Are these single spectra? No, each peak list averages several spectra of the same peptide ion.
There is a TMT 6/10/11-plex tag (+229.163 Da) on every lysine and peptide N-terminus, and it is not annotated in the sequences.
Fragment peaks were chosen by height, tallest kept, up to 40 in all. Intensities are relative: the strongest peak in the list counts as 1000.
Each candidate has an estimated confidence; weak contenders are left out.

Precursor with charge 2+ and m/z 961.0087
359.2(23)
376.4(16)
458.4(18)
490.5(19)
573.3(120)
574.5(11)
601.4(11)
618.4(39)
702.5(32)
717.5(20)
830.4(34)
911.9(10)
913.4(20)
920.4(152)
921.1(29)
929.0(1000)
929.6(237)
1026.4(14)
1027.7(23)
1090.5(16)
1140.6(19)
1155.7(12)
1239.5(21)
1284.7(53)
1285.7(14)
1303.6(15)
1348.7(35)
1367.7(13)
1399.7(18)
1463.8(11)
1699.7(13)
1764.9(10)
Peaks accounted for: 376.4 y1, 573.3 b3, 574.5 b3 13C, 618.4 y3, 702.5 b4, 717.5 y4, 830.4 b5, 1090.5 b7, 1303.6 b9, 1348.7 y9
ID: EVDEQM[Oxidation]INVQNK
P(correct): 50%
Competing matches: EVDEQM[Oxidation]LNVQNK, probability 50%

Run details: The sample was sourced from Zea mays. For these spectra the fragmentation method was CID. Fragment masses are of low resolution, good to about 0.5 m/z.